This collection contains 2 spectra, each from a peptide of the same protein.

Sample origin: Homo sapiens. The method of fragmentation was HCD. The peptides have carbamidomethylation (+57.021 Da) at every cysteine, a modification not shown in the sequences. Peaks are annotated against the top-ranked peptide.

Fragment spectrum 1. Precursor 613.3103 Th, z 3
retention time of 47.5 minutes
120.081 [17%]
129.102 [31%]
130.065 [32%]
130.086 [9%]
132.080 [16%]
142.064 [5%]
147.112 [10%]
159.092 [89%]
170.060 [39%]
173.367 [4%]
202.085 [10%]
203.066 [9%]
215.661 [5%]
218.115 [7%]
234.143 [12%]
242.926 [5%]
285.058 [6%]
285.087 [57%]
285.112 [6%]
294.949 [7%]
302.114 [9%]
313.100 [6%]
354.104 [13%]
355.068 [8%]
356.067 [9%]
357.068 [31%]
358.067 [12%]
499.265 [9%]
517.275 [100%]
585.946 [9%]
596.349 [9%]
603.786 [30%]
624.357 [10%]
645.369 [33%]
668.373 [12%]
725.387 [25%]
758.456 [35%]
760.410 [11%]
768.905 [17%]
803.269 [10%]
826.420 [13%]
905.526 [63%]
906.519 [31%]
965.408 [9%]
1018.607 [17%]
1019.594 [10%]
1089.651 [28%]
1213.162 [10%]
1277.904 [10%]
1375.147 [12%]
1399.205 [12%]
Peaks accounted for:
m/z 147.112: y1
m/z 234.143: y2
m/z 517.275: y4
m/z 645.369: y5
m/z 758.456: y6
m/z 905.526: y7
m/z 1018.607: y8
m/z 1089.651: y9
m/z 624.357: y11^2
m/z 725.387: y13^2
m/z 768.905: y14^2
m/z 826.420: y15^2
m/z 302.114: b2
m/z 129.102: y1-H2O
m/z 130.086: y1-NH3
m/z 499.265: y4-H2O
m/z 203.066: int. DS
m/z 120.081: immonium F
m/z 159.092: immonium W
Possible sequences:
* WDSDSGTAIFLKPWSK: almost certain, 99%

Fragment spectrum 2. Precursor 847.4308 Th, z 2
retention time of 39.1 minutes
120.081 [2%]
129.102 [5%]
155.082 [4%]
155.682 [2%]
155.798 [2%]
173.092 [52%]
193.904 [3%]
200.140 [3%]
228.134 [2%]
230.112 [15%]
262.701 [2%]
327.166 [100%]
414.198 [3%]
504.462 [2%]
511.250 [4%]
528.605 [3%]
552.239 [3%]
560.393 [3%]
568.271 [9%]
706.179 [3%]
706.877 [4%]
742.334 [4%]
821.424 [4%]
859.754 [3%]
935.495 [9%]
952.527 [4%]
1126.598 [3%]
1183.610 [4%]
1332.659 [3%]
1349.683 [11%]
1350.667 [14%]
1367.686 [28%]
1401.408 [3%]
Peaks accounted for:
m/z 173.092: y2
m/z 230.112: y3
m/z 327.166: y4
m/z 414.198: y5
m/z 511.250: y6
m/z 568.271: y7
m/z 742.334: y9
m/z 228.134: b2
m/z 952.527: b8
m/z 1126.598: b10
m/z 1183.610: b11
m/z 1367.686: b13
m/z 155.082: y2-H2O
m/z 821.424: b7-H2O
m/z 935.495: b8-NH3
m/z 1349.683: b13-H2O
m/z 1350.667: b13-NH3
m/z 200.140: a2
Possible sequences:
* QVKPEAWLSSGPSPGPG: almost certain, 99%

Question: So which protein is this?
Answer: T-cell surface glycoprotein CD1b (CD1B, P29016).

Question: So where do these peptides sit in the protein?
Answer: WDSDSGTAIFLKPWSK (58-73), QVKPEAWLSSGPSPGPG (202-218).

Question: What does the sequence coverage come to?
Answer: Covered residues: 33/333 (10%).